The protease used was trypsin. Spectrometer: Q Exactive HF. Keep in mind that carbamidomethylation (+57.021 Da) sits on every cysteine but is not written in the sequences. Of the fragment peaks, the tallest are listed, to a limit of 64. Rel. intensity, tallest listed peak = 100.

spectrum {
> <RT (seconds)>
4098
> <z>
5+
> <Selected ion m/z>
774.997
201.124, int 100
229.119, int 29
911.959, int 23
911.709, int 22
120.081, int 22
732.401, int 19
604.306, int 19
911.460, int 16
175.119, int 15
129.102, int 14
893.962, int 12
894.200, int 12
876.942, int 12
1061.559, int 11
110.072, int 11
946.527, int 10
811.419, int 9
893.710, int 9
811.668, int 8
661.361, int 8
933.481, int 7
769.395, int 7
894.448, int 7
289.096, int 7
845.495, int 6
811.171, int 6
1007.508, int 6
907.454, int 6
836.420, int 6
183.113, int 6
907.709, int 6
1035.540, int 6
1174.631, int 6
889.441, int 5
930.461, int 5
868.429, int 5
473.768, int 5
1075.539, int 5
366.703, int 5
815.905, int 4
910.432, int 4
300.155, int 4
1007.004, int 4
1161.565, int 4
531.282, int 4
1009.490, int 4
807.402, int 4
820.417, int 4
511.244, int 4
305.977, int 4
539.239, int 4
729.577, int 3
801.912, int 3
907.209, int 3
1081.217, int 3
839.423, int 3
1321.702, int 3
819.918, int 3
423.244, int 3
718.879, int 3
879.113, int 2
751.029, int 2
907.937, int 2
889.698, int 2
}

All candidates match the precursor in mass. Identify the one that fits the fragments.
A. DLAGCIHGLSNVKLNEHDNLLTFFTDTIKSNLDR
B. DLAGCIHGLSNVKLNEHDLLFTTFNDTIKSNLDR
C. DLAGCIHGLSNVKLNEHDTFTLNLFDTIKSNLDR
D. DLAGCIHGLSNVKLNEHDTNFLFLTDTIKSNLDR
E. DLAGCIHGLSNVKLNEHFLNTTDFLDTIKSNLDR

DLAGCIHGLSNVKLNEHFLNTTDFLDTIKSNLDR, labeled E. Per candidate, the matched b and y ions number 17 for A, 18 for B, 19 for C, 17 for D and 25 for E.

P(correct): 0.99
Fragment matches:
y1: 175.119
y5: 604.306
y6: 732.401
y6^2+: 366.703
y7: 845.495
y7^2+: 423.244
y8: 946.527
y8^2+: 473.768
y9: 1061.559
y9^2+: 531.282
y10: 1174.631
y11: 1321.702
y11^2+: 661.361
y12^2+: 718.879
y13^2+: 769.395
y14^2+: 819.918
y15^2+: 876.942
y16^2+: 933.481
y17^2+: 1007.004
y18^2+: 1075.539
y27^3+: 1035.540
y28^3+: 1081.217
b2: 229.119
b3: 300.155
b27^3+: 1009.490
y14-NH3^2+: 811.419
y15-NH3^2+: 868.429
a2: 201.124
internal AGC: 289.096
H immonium: 110.072
F immonium: 120.081
y14^2+ M+1: 820.417
y17^2+ M+1: 1007.508